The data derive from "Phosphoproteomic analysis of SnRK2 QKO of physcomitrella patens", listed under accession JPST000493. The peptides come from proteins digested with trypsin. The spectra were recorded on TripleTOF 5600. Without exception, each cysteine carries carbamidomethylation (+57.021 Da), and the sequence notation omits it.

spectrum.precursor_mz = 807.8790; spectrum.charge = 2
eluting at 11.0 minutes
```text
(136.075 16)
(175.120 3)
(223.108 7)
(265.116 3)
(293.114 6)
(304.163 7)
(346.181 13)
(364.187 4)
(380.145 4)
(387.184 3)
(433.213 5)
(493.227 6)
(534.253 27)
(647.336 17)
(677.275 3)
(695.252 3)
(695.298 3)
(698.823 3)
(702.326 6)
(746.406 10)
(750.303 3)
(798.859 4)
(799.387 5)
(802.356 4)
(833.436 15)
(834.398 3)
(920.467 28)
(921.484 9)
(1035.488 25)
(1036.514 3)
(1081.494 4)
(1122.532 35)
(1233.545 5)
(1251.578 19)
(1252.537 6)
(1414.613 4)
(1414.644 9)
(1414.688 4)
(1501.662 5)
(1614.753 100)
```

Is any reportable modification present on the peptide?
No, nothing to report.

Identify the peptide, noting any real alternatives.
LSYESDSSVITEER
Estimated probability: 0.99

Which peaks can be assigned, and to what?
1614.753 [precursor] | 1122.532 [y10] | 920.467 [y8] | 534.253 [y4] | 1035.488 [y9] | 1251.578 [y11] | 647.336 [y5] | 136.075 [Y immonium] | 833.436 [y7] | 346.181 [b3-H2O] | 746.406 [y6] | 1414.644 [y12] | 304.163 [y2] | 493.227 [b4] | 293.114 [int(YE)] | 1501.662 [y13] | 1233.545 [y11-H2O] | 380.145 [int(SYE)] | 798.859 [precursor-H2O++] | 364.187 [b3] | 1081.494 [b10] | 175.120 [y1] | 677.275 [b6-H2O] | 695.298 [b6] | 265.116 [int(YE-CO)] | 698.823 [y12-H2O++]

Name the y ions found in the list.
y1, y2, y4, y5, y6, y7, y8, y9, y10, y11, y12 and y13.